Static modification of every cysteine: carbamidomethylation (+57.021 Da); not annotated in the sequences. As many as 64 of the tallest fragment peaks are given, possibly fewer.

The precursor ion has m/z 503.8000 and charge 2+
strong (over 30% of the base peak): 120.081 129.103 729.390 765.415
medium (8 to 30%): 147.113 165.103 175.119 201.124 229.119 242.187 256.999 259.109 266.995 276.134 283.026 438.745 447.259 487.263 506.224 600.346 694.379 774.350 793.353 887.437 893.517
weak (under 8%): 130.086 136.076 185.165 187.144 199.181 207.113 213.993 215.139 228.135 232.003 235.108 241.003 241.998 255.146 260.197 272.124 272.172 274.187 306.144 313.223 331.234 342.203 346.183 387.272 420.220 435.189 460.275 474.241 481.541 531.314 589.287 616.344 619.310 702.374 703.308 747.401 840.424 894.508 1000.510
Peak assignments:
| m/z | ion |
|---|---|
| 147.11 | y1 |
| 260.20 | y2 |
| 331.23 | y3 |
| 460.28 | y4 |
| 531.31 | y5 |
| 694.38 | y6 |
| 765.42 | y7 |
| 893.52 | y8 |
| 447.26 | y8^2+ |
| 242.19 | b2 |
| 313.22 | b3 |
| 747.40 | b7 |
| 129.10 | y1-18 |
| 130.09 | y1-17 |
| 438.75 | y8-17^2+ |
| 729.39 | b7-18 |
| 272.12 | internal AEA |
| 306.14 | internal AYA |
| 435.19 | internal AYAE |
| 136.08 | imm. Y |
Peptide matches:
- LKAYAEALK (high, 99%)
Modifications: none
Calculated mass: 1005.5859 Da
Matched intensity: 51%
Bond coverage: 8 of 8
Organism: Homo sapiens
Measured neutral mass: 1005.585 Da

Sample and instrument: The sample was taken from Homo sapiens. Fragmentation used: HCD.